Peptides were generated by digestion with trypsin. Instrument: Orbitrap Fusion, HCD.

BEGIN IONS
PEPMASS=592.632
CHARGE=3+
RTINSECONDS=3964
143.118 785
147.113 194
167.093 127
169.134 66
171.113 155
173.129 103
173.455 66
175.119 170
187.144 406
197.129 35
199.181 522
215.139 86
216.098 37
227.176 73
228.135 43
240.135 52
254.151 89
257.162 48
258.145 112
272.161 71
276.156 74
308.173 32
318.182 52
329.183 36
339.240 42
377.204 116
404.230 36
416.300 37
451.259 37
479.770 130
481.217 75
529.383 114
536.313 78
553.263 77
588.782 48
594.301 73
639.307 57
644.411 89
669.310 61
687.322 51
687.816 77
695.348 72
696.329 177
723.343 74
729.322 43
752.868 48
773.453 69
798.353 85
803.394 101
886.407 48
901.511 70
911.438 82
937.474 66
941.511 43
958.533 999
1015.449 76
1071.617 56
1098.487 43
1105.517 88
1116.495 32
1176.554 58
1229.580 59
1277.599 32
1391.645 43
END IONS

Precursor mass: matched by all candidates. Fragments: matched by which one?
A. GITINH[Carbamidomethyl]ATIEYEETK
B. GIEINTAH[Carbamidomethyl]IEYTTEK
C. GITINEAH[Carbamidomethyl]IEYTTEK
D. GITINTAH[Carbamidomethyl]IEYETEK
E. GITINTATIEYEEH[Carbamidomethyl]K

Answer D: GITINTAH[Carbamidomethyl]IEYETEK.

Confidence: very likely
Assigned peaks: 143.118 -> a2+ | 147.113 -> y1+ | 171.113 -> b2+ | 254.151 -> b3-H2O+ | 258.145 -> y2-H2O+ | 272.161 -> b3+ | 276.156 -> y2+ | 329.183 -> TIN internal | 377.204 -> y3+ | 481.217 -> NTAH[Carbamidomethyl] internal | 553.263 -> y8++ | 588.782 -> y9++ | 639.307 -> y10++ | 669.310 -> y5+ | 687.322 -> y11-H2O++ | 687.816 -> y11-NH3++ | 696.329 -> y11++ | 752.868 -> y12++ | 798.353 -> y6+ | 803.394 -> y13++ | 911.438 -> y7+ | 1105.517 -> y8+ | 1176.554 -> y9+ | 1277.599 -> y10+ | 1391.645 -> y11+